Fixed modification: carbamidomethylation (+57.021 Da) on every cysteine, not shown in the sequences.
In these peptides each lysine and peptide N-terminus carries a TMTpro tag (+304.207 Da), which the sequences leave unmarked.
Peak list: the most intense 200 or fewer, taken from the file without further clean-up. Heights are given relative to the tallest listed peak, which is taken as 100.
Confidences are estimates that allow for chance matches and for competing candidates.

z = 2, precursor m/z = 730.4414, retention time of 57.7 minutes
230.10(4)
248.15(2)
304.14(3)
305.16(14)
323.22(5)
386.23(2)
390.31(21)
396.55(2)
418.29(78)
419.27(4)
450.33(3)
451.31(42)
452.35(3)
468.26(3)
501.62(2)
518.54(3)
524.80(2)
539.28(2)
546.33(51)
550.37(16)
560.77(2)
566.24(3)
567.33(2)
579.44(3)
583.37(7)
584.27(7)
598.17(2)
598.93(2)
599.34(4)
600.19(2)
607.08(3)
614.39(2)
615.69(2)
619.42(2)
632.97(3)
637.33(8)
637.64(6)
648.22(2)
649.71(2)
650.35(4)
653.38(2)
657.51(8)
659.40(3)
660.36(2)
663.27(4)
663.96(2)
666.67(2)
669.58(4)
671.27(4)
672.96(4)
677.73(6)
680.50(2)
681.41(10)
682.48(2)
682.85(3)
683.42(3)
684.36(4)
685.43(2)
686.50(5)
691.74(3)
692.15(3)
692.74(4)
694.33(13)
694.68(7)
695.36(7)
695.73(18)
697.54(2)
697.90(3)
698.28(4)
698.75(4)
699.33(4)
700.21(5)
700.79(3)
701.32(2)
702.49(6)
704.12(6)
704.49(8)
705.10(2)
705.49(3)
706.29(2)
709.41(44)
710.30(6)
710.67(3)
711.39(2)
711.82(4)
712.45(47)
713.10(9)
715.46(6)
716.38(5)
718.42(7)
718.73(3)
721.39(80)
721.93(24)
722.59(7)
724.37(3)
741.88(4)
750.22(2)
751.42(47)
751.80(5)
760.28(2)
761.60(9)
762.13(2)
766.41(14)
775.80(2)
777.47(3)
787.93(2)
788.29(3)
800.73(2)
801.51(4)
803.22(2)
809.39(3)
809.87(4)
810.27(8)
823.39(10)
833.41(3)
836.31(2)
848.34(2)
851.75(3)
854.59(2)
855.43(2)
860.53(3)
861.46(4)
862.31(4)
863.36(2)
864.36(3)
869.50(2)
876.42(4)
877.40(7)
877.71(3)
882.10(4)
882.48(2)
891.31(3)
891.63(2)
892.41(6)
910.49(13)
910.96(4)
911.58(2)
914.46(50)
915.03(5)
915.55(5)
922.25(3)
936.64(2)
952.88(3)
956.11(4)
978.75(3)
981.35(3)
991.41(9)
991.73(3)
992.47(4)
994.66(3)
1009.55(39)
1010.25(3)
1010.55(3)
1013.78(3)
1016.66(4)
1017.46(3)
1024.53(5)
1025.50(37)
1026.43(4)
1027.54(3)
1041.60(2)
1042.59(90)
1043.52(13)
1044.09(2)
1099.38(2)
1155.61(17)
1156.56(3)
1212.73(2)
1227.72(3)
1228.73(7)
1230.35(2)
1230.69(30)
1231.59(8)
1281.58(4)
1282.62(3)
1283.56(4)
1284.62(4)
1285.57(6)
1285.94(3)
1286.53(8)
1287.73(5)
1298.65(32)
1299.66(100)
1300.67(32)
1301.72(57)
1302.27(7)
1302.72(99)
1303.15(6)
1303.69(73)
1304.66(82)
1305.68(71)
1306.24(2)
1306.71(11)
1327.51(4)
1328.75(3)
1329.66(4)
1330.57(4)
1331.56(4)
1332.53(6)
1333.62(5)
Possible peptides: {"IQYGGSVK": "99%"}
Modified residues: only the fixed ones
Chemical formula: C54[13C]14H112N12[15N]4O18
Calculated monoisotopic mass: 1458.8692 Da
Precursor mass error: -0.6 ppm
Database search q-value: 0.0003
From protein: Triosephosphate isomerase (tpiA, A0A291Q5X7)
Organism: Streptomyces formicae
Order not shown by the fragments: none
Peak labels: y7 at 1042.59 | precursor-H2O^2+ at 721.39 | b1 at 418.29 | b2 at 546.33 | y6 at 914.46 | y5 at 751.42 | b3 at 709.41 | y1 at 451.31 | b7 at 1009.55 | a1 at 390.31 | y2 at 550.37 | b4 at 766.41 | y7 M+1 at 1043.52 | y4 at 694.33 | b6 at 910.49 | a3 at 681.41 | b5 at 823.39 | y3 at 637.33 | b3 M+1 at 710.30 | y7-H2O at 1024.53 | b1 M+1 at 419.27 | y1 M+1 at 452.35 | y3-H2O at 619.42

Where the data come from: The biological source of the sample is Streptomyces formicae. The proteins were cleaved with trypsin. Run on Orbitrap Eclipse, fragmented with CID. Fragment masses are of low resolution, good to about 0.5 m/z.